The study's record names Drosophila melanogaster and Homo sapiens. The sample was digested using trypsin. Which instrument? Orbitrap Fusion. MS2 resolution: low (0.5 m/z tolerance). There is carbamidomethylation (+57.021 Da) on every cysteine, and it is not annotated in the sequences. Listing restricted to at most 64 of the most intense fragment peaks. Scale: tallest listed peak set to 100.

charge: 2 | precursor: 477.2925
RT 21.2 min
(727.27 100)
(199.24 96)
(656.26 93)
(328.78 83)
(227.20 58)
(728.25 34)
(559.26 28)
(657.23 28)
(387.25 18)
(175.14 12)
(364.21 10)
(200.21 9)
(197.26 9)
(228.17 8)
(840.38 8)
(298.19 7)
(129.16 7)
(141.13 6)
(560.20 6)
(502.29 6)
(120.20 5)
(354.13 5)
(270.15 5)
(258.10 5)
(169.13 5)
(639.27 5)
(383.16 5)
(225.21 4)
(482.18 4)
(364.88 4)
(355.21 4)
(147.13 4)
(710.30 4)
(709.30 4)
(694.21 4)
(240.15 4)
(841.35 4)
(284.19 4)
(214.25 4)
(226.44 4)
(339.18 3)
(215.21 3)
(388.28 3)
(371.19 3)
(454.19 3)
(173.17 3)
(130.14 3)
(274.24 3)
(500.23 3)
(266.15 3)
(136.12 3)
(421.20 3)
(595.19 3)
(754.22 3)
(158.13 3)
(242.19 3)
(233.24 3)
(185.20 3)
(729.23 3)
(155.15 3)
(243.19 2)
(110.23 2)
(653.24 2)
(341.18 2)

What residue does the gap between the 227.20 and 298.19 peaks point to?
The peaks are 70.99 apart, matching alanine (A) with residue mass 71.04.

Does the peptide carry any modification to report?
None to report.

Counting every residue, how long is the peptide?
9 residues.

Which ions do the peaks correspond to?
ion	m/z
y1	175.14
y2	274.24
y3	387.25
y4	502.29
y5	559.26
y6	656.26
y6^2+	328.78
y7	727.27
y7^2+	364.21
y8	840.38
b2	227.20
b3	298.19
y1-NH3	158.13
y7-H2O	709.30
a2	199.24
a3	270.15
y3 M+1	388.28
y5 M+1	560.20
y6 M+1	657.23
y7 M+1	728.25
y8 M+1	841.35

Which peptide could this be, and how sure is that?
LIAPGDIVR (prob. 0.99)

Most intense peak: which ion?
At m/z 727.27: y7, corresponding to the last 7 residues (APGDIVR), charge 1+.